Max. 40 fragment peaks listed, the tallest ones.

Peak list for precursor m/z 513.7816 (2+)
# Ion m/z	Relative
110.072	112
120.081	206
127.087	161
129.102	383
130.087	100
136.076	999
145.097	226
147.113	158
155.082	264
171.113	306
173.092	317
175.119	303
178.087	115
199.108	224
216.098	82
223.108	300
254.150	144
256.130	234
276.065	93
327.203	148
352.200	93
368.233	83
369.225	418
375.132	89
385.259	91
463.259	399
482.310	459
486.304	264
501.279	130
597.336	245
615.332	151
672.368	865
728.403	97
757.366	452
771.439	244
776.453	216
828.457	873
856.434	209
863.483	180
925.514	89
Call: TPGVGETPIR (confidence 0.99)
Calculated monoisotopic mass: 1025.5506 Da; Intensity explained: 46%; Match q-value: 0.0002; Precursor neutral mass: 1025.549 Da; Stretches of unproven order: G5-E6, P8-I9
Fragment ions: 175.119 -> y_1 +R; 385.259 -> y_3 +PI; 486.304 -> y_4 +T; 672.368 -> y_6 +GE; 771.439 -> y_7 +V; 828.457 -> y_8 +G; 925.514 -> y_9 +P; 463.259 -> y_9^2+; 199.108 -> b_2 +TP; 256.130 -> b_3 +G; 368.233 -> y_3-NH3; 597.336 -> y_5-H2O; 171.113 -> a_2; 127.087 -> int PG-CO; 155.082 -> int PG; 254.150 -> int PGV
Apparently also in the isolation window: TAVC(+57.02)DIPPR/2 at m/z 514.76, with 173.092 -> b_2; 369.225 -> y_3; 482.310 -> y_4; 757.366 -> y_6; 856.434 -> y_7

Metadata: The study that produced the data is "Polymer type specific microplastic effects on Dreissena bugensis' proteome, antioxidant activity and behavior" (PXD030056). This sample is of Dreissena rostriformis bugensis origin. Conditions of this sample: material: digestive gland. Enzymatic digestion was performed using trypsin. Acquired on Q Exactive HF-X.